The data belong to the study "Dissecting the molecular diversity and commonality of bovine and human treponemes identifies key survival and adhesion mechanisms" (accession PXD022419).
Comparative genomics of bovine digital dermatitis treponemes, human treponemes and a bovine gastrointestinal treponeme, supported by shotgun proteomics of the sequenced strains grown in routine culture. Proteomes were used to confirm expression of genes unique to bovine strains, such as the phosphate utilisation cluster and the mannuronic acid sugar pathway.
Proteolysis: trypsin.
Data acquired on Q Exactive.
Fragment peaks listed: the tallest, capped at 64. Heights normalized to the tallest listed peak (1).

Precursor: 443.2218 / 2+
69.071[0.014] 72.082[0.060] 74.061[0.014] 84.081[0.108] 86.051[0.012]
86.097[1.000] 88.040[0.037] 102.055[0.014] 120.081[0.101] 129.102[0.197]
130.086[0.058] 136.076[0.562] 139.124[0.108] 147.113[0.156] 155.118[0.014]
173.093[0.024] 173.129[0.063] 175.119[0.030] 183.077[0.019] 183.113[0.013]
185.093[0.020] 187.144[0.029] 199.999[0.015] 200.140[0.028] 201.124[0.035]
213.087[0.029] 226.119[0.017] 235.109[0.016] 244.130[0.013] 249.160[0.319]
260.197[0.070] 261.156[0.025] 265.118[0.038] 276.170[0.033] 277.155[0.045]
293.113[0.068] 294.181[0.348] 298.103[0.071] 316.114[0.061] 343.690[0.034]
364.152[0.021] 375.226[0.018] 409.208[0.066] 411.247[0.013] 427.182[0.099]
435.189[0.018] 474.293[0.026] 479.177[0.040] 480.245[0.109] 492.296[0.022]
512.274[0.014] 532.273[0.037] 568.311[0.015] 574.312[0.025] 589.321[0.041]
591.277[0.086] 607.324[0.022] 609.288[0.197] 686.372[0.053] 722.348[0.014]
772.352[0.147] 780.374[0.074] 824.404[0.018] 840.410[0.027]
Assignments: 147.113 [y1], 480.245 [y4], 609.288 [y5], 772.352 [y6], 277.155 [b2], 129.102 [y1-H2O], 130.086 [y1-NH3], 591.277 [y5-H2O], 249.160 [a2], 265.118 [internal-YE-CO], 293.113 [internal-YE], 84.081 [K-NH3 immonium], 86.097 [L/I immonium], 102.055 [E immonium], 120.081 [F immonium], 136.076 [Y immonium]
Candidates: {"IYEFEGK": 0.75, "something else": 0.25}
Likely also present: LSPDVDLK (2+), giving 201.124 [b2], 260.197 [y2], 375.226 [y3], 474.293 [y4], 512.274 [b5], 589.321 [y5], 686.372 [y6]